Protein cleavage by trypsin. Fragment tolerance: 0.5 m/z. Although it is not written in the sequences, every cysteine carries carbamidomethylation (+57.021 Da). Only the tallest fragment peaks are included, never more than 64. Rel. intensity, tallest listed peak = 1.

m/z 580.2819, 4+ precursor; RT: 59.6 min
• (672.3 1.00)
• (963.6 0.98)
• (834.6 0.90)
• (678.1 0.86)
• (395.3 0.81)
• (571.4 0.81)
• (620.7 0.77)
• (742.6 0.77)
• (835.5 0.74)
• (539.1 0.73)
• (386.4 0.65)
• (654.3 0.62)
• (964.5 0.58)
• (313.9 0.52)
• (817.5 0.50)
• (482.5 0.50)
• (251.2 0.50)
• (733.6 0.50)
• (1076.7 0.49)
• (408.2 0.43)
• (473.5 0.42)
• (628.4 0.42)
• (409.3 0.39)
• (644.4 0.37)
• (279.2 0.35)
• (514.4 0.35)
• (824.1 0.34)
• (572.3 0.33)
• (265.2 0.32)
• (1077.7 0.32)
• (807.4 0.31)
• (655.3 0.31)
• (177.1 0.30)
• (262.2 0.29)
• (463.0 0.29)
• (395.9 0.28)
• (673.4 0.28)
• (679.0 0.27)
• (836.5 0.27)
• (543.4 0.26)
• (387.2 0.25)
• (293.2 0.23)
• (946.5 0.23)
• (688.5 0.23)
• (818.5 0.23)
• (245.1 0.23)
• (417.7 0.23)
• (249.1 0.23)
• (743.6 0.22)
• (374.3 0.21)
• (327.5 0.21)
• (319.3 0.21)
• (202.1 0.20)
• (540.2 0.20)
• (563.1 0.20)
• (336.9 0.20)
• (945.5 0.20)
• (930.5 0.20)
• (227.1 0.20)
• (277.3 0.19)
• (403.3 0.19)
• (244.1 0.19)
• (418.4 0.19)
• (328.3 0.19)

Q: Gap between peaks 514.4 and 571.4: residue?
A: A difference of 57.0 is observed; it matches glycine (G), residue mass 57.0.

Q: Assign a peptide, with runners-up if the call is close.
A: NRDQGTYEDYLEGLRVFDK
Estimated confidence: 0.99

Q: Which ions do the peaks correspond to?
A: 262.2 y2, 409.3 y3, 834.6 y7, 963.6 y8, 1076.7 y9, 539.1 y9^2, 620.7 y10^2, 678.1 y11^2, 742.6 y12^2, 824.1 y13^2, 386.4 b3, 514.4 b4, 571.4 b5, 672.3 b6, 336.9 b6^2, 244.1 y2-H2O, 245.1 y2-NH3, 654.3 b6-H2O, 543.4 a5, 572.3 b5 isotope, 655.3 b6-H2O isotope, 673.4 b6 isotope, 1077.7 y9 isotope

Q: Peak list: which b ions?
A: b3, b4, b5 and b6.

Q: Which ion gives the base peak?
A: You are looking at b6 at m/z 672.3, which corresponds to the first 6 residues (NRDQGT), charge 1+.

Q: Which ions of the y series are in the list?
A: y2, y3, y7, y8, y9, y10, y11, y12 and y13.